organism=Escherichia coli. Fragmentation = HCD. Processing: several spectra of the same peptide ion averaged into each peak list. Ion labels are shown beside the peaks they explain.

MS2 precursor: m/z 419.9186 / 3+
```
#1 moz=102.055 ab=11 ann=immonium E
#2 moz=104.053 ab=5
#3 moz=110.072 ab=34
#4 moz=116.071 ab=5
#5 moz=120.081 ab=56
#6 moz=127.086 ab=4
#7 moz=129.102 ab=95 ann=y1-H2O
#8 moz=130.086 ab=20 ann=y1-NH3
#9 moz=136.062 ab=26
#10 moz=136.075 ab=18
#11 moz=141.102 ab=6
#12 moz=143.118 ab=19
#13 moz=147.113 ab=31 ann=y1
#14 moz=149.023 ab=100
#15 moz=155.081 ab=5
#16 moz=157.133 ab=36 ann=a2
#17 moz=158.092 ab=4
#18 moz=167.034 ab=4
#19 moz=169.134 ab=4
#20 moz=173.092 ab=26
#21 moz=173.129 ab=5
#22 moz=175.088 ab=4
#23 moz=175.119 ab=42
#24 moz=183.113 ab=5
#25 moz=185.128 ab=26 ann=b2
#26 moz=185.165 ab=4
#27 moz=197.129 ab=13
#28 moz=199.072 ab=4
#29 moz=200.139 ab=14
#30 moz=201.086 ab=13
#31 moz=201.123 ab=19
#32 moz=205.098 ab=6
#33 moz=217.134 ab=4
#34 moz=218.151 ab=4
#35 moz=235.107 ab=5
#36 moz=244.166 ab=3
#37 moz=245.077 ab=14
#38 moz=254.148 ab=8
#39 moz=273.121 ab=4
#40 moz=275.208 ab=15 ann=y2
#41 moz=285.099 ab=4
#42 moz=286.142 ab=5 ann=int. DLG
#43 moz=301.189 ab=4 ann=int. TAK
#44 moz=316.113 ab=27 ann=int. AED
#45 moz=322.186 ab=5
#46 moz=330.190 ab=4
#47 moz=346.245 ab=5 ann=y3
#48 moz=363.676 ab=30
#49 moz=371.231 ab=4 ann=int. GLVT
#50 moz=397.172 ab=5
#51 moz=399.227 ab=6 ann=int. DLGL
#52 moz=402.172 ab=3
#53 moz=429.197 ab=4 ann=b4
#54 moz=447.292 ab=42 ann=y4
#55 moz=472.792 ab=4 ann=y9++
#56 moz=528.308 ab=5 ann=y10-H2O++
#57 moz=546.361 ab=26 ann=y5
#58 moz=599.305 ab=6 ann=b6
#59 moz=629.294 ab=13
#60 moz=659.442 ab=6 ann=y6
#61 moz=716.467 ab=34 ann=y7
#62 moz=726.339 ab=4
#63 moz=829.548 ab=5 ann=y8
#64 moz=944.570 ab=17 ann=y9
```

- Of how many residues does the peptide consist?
  It contains 12 residues.

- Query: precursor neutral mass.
  1256.734 Da, calculated as (m/z − 1.00728) × 3.

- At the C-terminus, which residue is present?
  Lysine (K).

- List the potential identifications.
  1. IAEDLGLVTAKK | 99%

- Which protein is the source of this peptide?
  tRNA-specific 2-thiouridylase MnmA (mnmA, P25745), residues 181 to 192.

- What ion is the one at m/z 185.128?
  The signal at m/z 185.128 corresponds to b2, namely the first 2 residues (IA), charge 1+.

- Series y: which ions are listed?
  y1, y2, y3, y4, y5, y6, y7, y8 and y9.

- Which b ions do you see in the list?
  b2, b4 and b6.